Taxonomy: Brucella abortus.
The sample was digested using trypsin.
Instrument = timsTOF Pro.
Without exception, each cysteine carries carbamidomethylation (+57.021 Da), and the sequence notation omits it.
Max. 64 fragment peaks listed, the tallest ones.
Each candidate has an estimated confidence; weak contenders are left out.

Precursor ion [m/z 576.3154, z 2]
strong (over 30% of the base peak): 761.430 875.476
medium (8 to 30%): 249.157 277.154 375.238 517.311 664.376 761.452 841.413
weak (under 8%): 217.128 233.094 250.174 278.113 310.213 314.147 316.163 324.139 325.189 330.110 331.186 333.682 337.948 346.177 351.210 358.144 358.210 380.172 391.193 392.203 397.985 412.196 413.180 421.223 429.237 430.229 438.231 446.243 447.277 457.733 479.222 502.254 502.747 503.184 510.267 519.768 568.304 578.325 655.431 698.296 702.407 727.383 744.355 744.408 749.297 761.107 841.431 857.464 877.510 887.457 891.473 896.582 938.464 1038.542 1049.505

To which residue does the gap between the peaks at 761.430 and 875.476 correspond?
The step is 114.046; asparagine (N) has residue mass 114.043 and matches it.

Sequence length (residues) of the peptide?
10 residues in total.

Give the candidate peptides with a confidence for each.
IYNPFAASLR 0.99

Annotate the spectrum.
{"375.238": "y3", "517.311": "y5", "664.376": "y6", "761.430": "y7", "875.476": "y8", "1038.542": "y9", "519.768": "y9^2", "277.154": "b2", "391.193": "b3", "358.210": "y3-17", "429.237": "y4-17", "744.408": "y7-17", "857.464": "y8-18", "249.157": "a2", "278.113": "YN internal", "316.163": "PFA internal"}

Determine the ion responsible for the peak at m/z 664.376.
Identity of m/z 664.376: y6 - the last 6 residues (FAASLR), charge 1+.

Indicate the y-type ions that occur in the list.
y3, y5, y6, y7, y8 and y9.

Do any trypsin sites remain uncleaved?
No missed sites.

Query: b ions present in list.
b2 and b3.